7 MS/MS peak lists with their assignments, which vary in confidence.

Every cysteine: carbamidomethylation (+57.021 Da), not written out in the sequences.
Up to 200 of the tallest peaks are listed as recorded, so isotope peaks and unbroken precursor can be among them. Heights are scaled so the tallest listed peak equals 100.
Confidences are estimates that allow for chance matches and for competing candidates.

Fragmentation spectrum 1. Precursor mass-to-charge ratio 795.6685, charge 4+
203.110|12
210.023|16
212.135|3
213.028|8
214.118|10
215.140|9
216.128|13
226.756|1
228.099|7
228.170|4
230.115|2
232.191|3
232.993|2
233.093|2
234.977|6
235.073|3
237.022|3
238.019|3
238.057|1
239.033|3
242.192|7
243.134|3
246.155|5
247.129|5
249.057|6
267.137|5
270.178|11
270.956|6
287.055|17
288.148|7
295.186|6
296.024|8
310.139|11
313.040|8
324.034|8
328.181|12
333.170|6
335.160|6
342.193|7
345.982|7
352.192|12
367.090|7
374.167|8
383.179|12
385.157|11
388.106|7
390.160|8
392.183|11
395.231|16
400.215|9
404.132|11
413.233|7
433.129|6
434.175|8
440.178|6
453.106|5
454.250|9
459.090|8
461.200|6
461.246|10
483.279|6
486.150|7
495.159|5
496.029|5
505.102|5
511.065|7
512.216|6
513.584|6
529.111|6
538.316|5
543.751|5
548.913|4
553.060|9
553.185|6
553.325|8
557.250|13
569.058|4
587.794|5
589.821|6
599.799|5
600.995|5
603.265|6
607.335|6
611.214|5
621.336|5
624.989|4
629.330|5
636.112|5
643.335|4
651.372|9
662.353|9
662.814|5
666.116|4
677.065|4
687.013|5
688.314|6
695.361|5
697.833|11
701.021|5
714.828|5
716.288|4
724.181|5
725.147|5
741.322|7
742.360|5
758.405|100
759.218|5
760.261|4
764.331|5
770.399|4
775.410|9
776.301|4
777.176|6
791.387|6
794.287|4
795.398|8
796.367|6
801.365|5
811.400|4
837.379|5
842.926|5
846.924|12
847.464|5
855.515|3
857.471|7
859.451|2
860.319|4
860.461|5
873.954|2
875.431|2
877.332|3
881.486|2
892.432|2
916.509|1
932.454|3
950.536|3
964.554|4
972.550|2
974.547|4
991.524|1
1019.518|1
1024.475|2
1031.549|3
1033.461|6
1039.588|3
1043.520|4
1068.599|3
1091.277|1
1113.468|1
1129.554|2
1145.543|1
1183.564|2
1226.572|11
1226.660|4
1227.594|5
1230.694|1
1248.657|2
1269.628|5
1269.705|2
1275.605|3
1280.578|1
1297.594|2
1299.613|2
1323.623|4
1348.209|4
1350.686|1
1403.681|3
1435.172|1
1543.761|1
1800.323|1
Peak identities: 758.41 -> y7+, 972.55 -> y9+, 392.18 -> b3+, 741.32 -> b5+, 557.25 -> b8++, 1226.57 -> b9+, 1323.62 -> b10+, 643.34 -> y6-H2O+, 374.17 -> b3-H2O+, 811.40 -> b13-NH3++
Candidates, best first:
  YDIWYDKEIPITTAALGGTVTIPTVEGQK: 60%

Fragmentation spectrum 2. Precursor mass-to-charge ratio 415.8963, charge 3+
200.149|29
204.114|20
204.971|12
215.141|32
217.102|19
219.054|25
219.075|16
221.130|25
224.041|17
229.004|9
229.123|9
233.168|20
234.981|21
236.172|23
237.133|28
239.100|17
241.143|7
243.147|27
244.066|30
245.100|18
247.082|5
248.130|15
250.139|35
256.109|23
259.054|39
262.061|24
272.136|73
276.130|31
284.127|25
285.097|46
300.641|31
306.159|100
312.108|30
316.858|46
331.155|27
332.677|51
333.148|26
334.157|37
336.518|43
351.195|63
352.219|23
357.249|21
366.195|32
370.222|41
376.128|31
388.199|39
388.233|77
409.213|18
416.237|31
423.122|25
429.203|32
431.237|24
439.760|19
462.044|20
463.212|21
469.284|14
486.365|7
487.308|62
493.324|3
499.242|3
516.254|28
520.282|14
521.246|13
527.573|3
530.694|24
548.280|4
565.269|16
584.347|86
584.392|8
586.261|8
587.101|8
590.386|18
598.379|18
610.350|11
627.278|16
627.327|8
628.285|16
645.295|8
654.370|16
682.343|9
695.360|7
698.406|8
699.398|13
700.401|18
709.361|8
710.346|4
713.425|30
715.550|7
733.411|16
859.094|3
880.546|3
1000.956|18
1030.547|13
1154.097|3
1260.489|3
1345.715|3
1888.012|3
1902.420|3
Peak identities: 388.23 -> y3+, 487.31 -> y4+, 584.35 -> y5+, 698.41 -> y6+, 215.14 -> b2+, 548.28 -> b4+, 272.14 -> y2-NH3+, 370.22 -> y3-H2O+, 645.30 -> b5-NH3+
Candidates, best first:
  TLFWNPVVNR: 95%
Modifications: none; Calculated monoisotopic mass: 1244.6666 Da; Cleavages seen: 5 of 9

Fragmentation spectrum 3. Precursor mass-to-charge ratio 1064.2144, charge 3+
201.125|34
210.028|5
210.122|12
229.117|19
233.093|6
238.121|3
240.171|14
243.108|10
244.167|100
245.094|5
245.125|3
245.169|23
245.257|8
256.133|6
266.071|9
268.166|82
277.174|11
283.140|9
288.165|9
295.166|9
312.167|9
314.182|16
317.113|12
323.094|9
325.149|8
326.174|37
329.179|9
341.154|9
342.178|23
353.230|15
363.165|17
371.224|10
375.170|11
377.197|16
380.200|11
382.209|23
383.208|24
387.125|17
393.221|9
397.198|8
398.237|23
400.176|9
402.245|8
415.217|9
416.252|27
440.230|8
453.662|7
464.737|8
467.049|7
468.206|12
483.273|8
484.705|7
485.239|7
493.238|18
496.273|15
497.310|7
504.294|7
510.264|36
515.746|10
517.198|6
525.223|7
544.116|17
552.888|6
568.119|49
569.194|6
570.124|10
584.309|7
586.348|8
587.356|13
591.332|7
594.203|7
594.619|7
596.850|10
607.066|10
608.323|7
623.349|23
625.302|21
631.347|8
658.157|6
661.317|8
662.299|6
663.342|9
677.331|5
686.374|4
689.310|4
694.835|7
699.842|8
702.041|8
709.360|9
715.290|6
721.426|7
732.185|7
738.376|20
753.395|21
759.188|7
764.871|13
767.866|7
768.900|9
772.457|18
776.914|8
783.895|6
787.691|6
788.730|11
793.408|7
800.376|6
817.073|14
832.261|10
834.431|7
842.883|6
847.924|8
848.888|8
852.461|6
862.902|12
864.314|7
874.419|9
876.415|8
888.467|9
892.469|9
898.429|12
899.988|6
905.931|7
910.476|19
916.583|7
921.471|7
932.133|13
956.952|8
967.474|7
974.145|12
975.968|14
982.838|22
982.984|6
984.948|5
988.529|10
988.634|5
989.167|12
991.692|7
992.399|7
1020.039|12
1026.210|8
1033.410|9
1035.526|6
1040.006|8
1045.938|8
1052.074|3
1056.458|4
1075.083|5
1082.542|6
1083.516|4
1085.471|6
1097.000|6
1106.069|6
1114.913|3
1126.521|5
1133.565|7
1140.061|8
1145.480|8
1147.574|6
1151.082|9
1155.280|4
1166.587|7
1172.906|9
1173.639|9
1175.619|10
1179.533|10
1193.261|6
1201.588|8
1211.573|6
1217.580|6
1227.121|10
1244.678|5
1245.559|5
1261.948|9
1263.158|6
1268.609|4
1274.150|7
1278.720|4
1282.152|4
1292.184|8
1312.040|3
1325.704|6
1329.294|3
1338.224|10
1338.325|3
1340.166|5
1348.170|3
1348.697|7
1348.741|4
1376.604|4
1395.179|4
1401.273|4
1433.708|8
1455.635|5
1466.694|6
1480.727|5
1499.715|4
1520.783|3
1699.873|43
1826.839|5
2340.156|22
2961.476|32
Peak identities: 244.17 -> y2+, 416.25 -> y4+, 586.35 -> y6+, 772.46 -> y8+, 1020.04 -> y18++, 1106.07 -> y20++, 2340.16 -> y21+, 1227.12 -> y22++, 1348.17 -> y25++, 229.12 -> b2+, 326.17 -> b3+, 496.27 -> b5+, 738.38 -> b8+, 398.24 -> y4-H2O+, 497.31 -> y5-H2O+, 1282.15 -> y24-H2O++, 834.43 -> b9-NH3+, 1201.59 -> b22-NH3++, 201.13 -> a2+, 243.11 -> internal-NGA, 268.17 -> internal-PAV, 342.18 -> internal-AVNG, 382.21 -> internal-PAVN, 415.22 -> internal-DISV, 510.26 -> internal-PAVNGA, 245.17 -> y2+ iso1
Candidates, best first:
  DIPAVNGAIEGDQIVYRDYTDISVAVATPK: 90%
Modifications: none; Calculated monoisotopic mass: 3189.6194 Da; Cleavages seen: 11 of 29

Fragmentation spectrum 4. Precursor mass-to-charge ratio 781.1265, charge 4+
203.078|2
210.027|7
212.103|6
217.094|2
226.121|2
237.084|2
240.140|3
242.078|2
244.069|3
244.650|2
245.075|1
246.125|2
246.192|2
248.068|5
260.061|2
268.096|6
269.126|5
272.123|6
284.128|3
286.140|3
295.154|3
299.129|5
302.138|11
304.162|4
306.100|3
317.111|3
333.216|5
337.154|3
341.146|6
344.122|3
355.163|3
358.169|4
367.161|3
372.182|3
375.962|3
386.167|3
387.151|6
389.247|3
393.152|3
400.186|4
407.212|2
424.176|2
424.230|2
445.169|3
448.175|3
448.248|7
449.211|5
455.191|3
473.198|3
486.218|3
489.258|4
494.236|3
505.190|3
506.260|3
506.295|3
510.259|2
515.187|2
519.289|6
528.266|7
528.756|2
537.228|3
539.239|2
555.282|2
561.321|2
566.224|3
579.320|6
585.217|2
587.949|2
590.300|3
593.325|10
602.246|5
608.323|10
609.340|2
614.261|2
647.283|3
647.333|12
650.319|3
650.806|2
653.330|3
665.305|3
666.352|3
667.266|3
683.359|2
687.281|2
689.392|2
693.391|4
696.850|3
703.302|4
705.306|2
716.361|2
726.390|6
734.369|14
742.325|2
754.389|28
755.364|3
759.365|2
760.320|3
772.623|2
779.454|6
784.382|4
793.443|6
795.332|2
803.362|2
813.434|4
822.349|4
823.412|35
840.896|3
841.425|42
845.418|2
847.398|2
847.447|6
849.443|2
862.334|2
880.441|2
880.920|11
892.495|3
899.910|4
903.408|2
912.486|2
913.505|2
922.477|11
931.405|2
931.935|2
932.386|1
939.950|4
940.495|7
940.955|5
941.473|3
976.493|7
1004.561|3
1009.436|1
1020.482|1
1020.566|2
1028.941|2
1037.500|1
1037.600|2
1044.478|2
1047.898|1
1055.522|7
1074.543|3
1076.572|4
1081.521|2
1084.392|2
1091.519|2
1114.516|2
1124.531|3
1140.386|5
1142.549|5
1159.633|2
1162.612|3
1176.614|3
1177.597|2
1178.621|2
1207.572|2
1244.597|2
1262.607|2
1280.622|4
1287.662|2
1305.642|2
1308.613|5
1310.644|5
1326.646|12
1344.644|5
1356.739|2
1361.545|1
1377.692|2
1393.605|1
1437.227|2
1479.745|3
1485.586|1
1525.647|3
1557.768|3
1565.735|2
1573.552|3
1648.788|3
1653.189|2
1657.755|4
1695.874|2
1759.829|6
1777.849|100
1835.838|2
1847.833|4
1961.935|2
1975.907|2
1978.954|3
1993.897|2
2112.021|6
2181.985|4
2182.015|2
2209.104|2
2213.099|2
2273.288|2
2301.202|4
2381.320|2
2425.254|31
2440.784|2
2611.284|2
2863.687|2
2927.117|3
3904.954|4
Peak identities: 389.25 -> y3+, 647.33 -> y5+, 734.37 -> y6+, 847.45 -> y7+, 424.23 -> y7++, 976.49 -> y8+, 1176.61 -> y10+, 1305.64 -> y11+, 653.33 -> y11++, 696.85 -> y12++, 1479.75 -> y13+, 840.90 -> y15++, 1777.85 -> y16+, 939.95 -> y17++, 2181.99 -> y20+, 1091.52 -> y20++, 494.24 -> b4+, 304.16 -> b5++, 754.39 -> b6+, 841.43 -> b7+, 940.50 -> b8+, 1055.52 -> b9+, 528.27 -> b9++, 1142.55 -> b10+, 1344.64 -> b12+, 716.36 -> y6-H2O+, 1287.66 -> y11-H2O+, 1759.83 -> y16-H2O+, 880.92 -> y16-NH3++, 1961.94 -> y18-H2O+, 590.30 -> b5-NH3+, 295.15 -> b5-H2O++, 823.41 -> b7-H2O+, 922.48 -> b8-H2O+, 1037.50 -> b9-H2O+, 1124.53 -> b10-H2O+, 1326.65 -> b12-H2O+, 899.91 -> b17-H2O++, 726.39 -> a6+, 212.10 -> internal-PN, 386.17 -> internal-PNSS, 400.19 -> internal-TPNS, 473.20 -> internal-PNSSS, 602.25 -> internal-PNSSSE
Candidates, best first:
  RYSSLFSVDSTTPNSSSETVELSEENKK: 99%
Modifications: none; Calculated monoisotopic mass: 3120.4735 Da; Cleavages seen: 19 of 27

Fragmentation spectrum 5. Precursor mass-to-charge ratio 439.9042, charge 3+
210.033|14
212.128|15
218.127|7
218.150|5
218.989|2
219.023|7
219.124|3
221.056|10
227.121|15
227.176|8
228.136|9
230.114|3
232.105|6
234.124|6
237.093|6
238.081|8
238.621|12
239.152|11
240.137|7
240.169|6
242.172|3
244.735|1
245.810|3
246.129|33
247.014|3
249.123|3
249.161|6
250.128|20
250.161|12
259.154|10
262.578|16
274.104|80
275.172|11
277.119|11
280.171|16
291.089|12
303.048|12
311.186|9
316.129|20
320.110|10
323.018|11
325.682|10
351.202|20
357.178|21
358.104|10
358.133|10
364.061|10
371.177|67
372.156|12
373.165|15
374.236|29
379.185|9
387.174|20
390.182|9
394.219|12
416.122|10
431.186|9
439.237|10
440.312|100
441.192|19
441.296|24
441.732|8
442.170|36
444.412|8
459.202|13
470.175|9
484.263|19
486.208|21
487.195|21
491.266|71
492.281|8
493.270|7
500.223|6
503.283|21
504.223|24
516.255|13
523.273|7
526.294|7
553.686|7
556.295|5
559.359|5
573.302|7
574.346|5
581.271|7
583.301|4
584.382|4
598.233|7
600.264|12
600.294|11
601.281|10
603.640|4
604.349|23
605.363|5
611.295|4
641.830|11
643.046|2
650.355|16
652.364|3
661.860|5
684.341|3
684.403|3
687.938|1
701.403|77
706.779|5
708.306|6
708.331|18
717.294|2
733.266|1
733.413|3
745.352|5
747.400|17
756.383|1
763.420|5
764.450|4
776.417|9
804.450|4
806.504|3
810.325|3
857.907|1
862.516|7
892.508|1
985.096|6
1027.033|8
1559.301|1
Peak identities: 218.15 -> y2+, 491.27 -> y4+, 604.35 -> y5+, 701.40 -> y6+, 351.20 -> y6++, 493.27 -> y9++, 390.18 -> b4+, 504.22 -> b5+, 316.13 -> b3-NH3+, 486.21 -> b5-H2O+, 487.20 -> b5-NH3+, 371.18 -> internal-PIC, 484.26 -> internal-LPIC
Candidates, best first:
  QGFGNLPICIAK: 99%
Modifications: only the fixed ones; Calculated monoisotopic mass: 1316.6911 Da; Cleavages seen: 7 of 11

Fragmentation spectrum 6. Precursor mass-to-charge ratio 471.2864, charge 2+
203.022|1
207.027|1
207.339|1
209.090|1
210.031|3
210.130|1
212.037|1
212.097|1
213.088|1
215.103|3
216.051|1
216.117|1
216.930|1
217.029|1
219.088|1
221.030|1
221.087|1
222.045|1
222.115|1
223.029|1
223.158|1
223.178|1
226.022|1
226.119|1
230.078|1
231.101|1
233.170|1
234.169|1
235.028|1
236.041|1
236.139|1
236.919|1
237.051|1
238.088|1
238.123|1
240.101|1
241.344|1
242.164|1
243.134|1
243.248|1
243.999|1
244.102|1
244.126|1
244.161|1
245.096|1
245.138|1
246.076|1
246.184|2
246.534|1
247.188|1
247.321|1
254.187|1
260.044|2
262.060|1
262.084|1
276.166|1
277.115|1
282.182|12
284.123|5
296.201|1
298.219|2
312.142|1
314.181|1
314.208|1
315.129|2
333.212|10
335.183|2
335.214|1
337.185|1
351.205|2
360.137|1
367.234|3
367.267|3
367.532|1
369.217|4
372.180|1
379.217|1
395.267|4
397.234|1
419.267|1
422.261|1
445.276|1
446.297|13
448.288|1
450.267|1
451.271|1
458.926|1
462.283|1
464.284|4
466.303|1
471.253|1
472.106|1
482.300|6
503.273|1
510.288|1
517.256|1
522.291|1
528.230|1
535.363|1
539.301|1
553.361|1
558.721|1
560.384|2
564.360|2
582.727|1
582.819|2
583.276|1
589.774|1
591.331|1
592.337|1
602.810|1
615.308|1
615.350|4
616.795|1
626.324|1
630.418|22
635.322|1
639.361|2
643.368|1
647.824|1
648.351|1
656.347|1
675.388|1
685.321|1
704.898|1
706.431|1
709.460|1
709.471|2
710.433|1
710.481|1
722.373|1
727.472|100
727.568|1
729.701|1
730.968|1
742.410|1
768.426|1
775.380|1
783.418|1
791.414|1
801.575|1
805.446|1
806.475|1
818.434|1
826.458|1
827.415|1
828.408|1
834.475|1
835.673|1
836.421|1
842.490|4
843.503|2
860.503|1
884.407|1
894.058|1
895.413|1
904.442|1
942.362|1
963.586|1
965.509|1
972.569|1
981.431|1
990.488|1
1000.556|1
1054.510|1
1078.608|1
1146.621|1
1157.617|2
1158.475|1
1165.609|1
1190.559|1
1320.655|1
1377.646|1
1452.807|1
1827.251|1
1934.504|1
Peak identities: 246.18 -> y2+, 333.21 -> y3+, 446.30 -> y4+, 630.42 -> y6+, 727.47 -> y7+, 842.49 -> y8+, 215.10 -> b2+, 709.46 -> y7-H2O+, 462.28 -> p-H2O++, 213.09 -> internal-DP, 282.18 -> internal-PAI, 284.12 -> internal-DPA, 314.21 -> internal-ILS, 395.27 -> internal-PAIL, 482.30 -> internal-PAILS, 247.19 -> y2+ iso1
Candidates, best first:
  VDPAILSVK: 90%
Modifications: none; Calculated monoisotopic mass: 940.5593 Da; Cleavages seen: 6 of 8

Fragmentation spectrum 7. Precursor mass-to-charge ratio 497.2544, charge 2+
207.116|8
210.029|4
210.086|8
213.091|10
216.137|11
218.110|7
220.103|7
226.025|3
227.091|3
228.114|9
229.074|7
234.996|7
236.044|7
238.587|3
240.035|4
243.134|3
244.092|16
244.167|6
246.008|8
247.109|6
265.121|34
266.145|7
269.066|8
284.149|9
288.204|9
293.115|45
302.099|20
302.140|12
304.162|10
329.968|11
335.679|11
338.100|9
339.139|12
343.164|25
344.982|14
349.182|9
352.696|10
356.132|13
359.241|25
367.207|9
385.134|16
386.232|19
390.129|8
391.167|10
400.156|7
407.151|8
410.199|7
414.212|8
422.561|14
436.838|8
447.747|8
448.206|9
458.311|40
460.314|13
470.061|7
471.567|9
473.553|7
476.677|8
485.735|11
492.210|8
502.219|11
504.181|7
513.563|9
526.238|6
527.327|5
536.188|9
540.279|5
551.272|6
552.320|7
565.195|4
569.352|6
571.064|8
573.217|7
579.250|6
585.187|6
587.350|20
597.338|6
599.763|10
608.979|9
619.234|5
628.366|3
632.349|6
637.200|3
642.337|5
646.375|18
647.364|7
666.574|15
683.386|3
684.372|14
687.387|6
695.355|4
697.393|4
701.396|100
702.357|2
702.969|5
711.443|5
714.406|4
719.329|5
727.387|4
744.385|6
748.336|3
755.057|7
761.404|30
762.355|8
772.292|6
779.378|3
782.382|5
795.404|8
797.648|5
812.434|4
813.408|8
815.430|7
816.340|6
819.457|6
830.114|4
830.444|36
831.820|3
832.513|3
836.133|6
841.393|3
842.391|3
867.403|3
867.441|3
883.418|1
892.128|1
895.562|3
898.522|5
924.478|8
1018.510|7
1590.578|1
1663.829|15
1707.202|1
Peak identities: 288.20 -> y2+, 359.24 -> y3+, 458.31 -> y4+, 587.35 -> y5+, 701.40 -> y6+, 830.44 -> y7+, 293.12 -> b2+, 407.15 -> b3+, 536.19 -> b4+, 569.35 -> y5-H2O+, 683.39 -> y6-H2O+, 684.37 -> y6-NH3+, 812.43 -> y7-H2O+, 813.41 -> y7-NH3+, 390.13 -> b3-NH3+, 265.12 -> a2+, 343.16 -> internal-NEV
Candidates, best first:
  YENEVALR: 95%
Modifications: none; Calculated monoisotopic mass: 992.4927 Da; Cleavages seen: 6 of 7

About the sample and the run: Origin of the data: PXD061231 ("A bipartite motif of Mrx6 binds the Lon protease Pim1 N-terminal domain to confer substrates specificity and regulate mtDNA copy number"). The sample derives from Saccharomyces cerevisiae. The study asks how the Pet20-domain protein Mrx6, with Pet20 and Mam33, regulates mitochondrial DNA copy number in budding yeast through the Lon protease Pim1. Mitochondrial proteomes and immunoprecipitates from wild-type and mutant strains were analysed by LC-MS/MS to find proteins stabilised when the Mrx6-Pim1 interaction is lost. Protease for the digest: trypsin. MS instrument: impact II. Processing: isotope clusters collapsed and converted to charge 1; other peaks left as measured.